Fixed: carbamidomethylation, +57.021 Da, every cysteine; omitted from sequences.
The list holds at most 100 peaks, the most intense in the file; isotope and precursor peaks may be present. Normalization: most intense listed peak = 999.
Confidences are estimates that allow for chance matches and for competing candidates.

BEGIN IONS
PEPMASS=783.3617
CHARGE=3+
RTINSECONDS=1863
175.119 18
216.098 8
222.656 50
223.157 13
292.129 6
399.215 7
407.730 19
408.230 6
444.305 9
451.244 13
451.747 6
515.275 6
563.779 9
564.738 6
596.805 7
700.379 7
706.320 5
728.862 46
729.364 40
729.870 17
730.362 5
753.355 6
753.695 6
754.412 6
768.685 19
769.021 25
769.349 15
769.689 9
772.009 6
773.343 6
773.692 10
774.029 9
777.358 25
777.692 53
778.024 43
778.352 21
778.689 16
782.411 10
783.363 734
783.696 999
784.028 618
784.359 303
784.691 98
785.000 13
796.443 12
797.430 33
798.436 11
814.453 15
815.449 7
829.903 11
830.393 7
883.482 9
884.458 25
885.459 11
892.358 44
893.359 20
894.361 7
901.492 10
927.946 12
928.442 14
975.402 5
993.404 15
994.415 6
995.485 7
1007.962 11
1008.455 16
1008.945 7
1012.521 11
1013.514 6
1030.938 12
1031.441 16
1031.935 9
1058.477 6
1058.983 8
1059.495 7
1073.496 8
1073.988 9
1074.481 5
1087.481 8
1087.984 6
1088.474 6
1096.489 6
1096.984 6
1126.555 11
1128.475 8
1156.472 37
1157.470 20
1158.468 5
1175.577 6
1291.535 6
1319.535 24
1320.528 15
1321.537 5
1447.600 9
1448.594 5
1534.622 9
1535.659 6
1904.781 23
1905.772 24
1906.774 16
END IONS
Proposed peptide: SGATCGRSDTYYQSPTGDRIR, probability 0.99
Formula: C95H150N32O36S | Matched intensity: 91% | From protein: Methyl-CpG-binding domain protein 1 (MBD1, Q9UIS9) | Location: 24-44 | Observed mass: 2347.063 Da | Residues whose order the peaks leave open: S1-A3, T4-D9, P15-D18
What each peak is: 175.119 = y1 +R | 444.305 = y3 +RI | 222.656 = y3++ | 814.453 = y7 | 407.730 = y7++ | 901.492 = y8 +S | 451.244 = y8++ | 515.275 = y9++ +Q | 596.805 = y10++ +Y | 728.862 = y12++ +TY | 216.098 = b3 +SGA | 892.358 = b9 | 993.404 = b10 +T | 1156.472 = b11 +Y | 1319.535 = b12 +Y | 1447.600 = b13 +Q | 1534.622 = b14 +S | 1904.781 = b18 | 1030.938 = b19++ +R | 1087.481 = b20++ +I | 700.379 = y6-NH3 | 796.443 = y7-H2O | 797.430 = y7-NH3 | 399.215 = y7-NH3++ | 883.482 = y8-H2O | 884.458 = y8-NH3 | 1012.521 = y9-NH3 | 1175.577 = y10-NH3 | 927.946 = y16-NH3++ | 1007.962 = y17-NH3++ | 1058.477 = y18-NH3++ | 975.402 = b10-H2O | 1128.475 = a11 | 1291.535 = a12 | 777.358 = p-H2O+++ | 777.692 = p-NH3+++ | 783.363 = p+++ | 292.129 = internal YQ | 223.157 = y3++ isotope | 408.230 = y7++ isotope | 451.747 = y8++ isotope | 729.364 = y12++ isotope | 729.870 = y12++ 2nd isotope | 778.024 = p-NH3+++ isotope | 778.352 = p-NH3+++ 2nd isotope | 778.689 = p-NH3+++ 3rd isotope | 783.696 = p+++ isotope | 784.028 = p+++ 2nd isotope | 784.359 = p+++ 3rd isotope | 798.436 = y7-NH3 isotope | 815.449 = y7 isotope | 885.459 = y8-NH3 isotope | 893.359 = b9 isotope | 894.361 = b9 2nd isotope | 928.442 = y16-NH3++ isotope | 994.415 = b10 isotope | 1008.455 = y17-NH3++ isotope | 1031.441 = b19++ isotope | 1031.935 = b19++ 2nd isotope | 1058.983 = y18-NH3++ isotope | 1087.984 = b20++ isotope | 1157.470 = b11 isotope | 1158.468 = b11 2nd isotope | 1320.528 = b12 isotope | 1321.537 = b12 2nd isotope | 1448.594 = b13 isotope | 1905.772 = b18 isotope | 1906.774 = b18 2nd isotope

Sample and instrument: Sampled organism(s): Homo sapiens. Recorded for this sample: strain: U2OS; treatment: untreated; time: 0 h; extract: His10-SUMO-2 conjugate purification (denaturing). enzyme=trypsin. The peptide ions were fragmented by HCD.